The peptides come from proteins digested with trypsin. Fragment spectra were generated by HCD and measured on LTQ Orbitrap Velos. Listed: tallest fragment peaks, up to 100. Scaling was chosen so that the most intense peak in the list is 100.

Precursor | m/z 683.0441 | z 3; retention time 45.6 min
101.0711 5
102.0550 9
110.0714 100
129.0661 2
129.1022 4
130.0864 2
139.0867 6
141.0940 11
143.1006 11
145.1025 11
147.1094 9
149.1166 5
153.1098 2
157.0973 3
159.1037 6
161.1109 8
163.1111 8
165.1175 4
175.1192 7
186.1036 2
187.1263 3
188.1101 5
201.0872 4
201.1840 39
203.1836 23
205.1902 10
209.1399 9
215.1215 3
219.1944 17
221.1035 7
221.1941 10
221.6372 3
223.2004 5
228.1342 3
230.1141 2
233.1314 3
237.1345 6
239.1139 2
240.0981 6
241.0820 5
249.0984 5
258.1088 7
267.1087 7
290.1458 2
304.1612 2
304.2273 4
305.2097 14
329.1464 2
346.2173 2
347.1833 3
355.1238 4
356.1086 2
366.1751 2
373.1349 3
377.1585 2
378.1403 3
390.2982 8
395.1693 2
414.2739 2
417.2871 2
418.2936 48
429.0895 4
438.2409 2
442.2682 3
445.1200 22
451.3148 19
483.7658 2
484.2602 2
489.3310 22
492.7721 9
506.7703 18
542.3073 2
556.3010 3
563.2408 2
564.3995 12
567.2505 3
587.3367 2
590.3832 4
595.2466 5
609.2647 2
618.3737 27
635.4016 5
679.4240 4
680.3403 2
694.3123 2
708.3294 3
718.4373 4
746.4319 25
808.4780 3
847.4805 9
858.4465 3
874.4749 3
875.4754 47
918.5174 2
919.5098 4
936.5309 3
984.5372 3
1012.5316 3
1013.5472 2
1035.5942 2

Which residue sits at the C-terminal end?
Residue: lysine (K).

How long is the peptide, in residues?
Number of residues: 12.

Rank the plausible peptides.
[iTRAQ8plex]-IAEQEHVQEDLK[iTRAQ8plex] [very strong]

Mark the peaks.
y1: 451.3148
y2: 564.3995
y3: 679.4240
y4: 808.4780
y5: 936.5309
y6: 1035.5942
b1: 418.2936
b2: 489.3310
b3: 618.3737
b4: 746.4319
b5: 875.4754
b6: 1012.5316
b6++: 506.7703
b7++: 556.3010
y5-H2O: 918.5174
y5-NH3: 919.5098
b5-NH3: 858.4465
a1: 390.2982
a3: 590.3832
a4: 718.4373
a5: 847.4805
a6: 984.5372
AE internal: 201.0872
HV-CO internal: 209.1399
VQ internal: 228.1342
EQ-CO internal: 230.1141
HV internal: 237.1345
EH-CO internal: 239.1139
EQ-H2O internal: 240.0981
EH-H2O internal: 249.0984
EQ internal: 258.1088
EH internal: 267.1087
AEQ internal: 329.1464
QED-H2O internal: 355.1238
EHV internal: 366.1751
QED internal: 373.1349
QEH-H2O internal: 377.1585
QEH internal: 395.1693
Q immonium: 101.0711
E immonium: 102.0550
H immonium: 110.0714
intact tag: 305.2097
b6 isotope: 1013.5472

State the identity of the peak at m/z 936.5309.
The identity of the m/z 936.5309 peak is y5: the last 5 residues (QEDLK), charge 1+.

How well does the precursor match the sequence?
Error -5.0 ppm vs. calculated m/z 683.0475.

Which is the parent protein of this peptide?
Microtubule-actin cross-linking factor 1 (Macf1, D3ZHV2, Rattus norvegicus), residues 1091 to 1102.

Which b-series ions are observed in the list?
b1, b2, b3, b4, b5, b6 and b7.